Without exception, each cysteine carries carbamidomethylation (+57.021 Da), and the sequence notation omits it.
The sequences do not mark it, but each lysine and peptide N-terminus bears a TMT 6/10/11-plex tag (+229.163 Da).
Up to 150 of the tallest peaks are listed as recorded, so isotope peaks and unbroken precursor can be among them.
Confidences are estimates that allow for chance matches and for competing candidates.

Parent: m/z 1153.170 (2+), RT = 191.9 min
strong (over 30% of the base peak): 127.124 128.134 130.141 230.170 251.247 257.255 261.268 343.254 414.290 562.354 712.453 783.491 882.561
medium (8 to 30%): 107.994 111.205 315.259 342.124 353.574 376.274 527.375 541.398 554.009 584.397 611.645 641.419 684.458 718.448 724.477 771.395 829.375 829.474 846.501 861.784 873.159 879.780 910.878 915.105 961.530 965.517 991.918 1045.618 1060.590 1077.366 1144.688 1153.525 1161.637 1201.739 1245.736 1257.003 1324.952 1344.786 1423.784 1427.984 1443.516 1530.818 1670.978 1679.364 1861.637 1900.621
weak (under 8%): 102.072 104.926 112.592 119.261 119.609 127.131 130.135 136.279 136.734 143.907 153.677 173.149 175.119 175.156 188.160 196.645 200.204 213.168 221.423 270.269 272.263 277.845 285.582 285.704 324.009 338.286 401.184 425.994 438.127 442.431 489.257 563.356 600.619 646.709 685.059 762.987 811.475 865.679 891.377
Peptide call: LAIGGAAVYVTVDQGVWK [0.99]
Modified residues: only the fixed ones; Formula: C102[13C]8H175N23[15N]2O28; Calculated monoisotopic mass: 2304.3247 Da; Intensity explained: 52%; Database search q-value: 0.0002; Precursor neutral mass: 2304.325 Da; Order not fixed by the main ion series: G15-V16
Annotation: intact tag = 230.170; reporter = 128.134; reporter = 127.124; b8 = 882.561; y2 = 562.354; b7 = 783.491; b2 = 414.290; b6 = 712.453; reporter = 130.141; b1 = 343.254; y1 = 376.274; b9 = 1045.618; b3 = 527.375; y5 = 846.501; a1 = 315.259; y10 = 1423.784; y4 = 718.448; b10 = 1144.688; b11 = 1245.736; b4 = 584.397; y5-NH3 = 829.474; y8 = 1161.637; a6 = 684.458; y7 = 1060.590; y6 = 961.530; b5 = 641.419; reporter = 130.135; reporter = 127.131; y2 13C = 563.356

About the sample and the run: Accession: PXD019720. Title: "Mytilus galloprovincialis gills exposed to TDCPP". Organism of origin: Mytilus galloprovincialis. Experimental condition: run type: fraction series; material: gills; mixed conditions: control, solvent control (acetone) and TDCPP 10 µg/L at 7 and 28 days; extract: high pH reversed-phase peptide fraction; fraction: fraction 7. Proteins were subjected to digestion with trypsin. The measurements were made on LTQ Orbitrap Elite.